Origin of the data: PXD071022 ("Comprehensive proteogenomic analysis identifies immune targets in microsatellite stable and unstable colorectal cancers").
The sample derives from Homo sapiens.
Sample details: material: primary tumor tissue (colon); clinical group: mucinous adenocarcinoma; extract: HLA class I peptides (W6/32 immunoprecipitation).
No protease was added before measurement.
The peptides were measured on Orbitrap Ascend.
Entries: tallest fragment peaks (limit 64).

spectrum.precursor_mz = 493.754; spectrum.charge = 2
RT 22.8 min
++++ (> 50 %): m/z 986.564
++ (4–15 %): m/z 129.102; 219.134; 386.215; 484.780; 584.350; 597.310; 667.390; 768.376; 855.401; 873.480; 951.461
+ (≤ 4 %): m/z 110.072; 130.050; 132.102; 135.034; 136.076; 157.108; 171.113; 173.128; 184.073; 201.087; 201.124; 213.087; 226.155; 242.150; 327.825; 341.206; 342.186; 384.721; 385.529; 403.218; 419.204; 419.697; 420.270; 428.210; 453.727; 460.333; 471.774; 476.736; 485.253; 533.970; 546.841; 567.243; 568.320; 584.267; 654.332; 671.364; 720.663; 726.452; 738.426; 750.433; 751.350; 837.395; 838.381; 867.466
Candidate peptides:
1. RQTPNGNSL (confidence 99%)
Modifications: none
Formula: C39H67N15O15
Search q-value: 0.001
Source protein: BRD4-interacting chromatin-remodeling complex-associated protein-like (BICRAL, Q6AI39)
Position in protein: 257-265
Observed mass: 985.493 Da
Order not fixed by the main ion series: R1-T3, P4-N5
Explained peaks: {"768.376": "b7", "219.134": "y2", "597.310": "b5", "855.401": "b8", "386.215": "b3", "654.332": "b6", "751.350": "b7-NH3", "419.697": "b8-NH3^2+", "838.381": "b8-NH3", "584.267": "y6-NH3", "132.102": "y1", "428.210": "b8^2+", "201.124": "y2-H2O", "837.395": "b8-H2O", "419.204": "b8-H2O^2+"}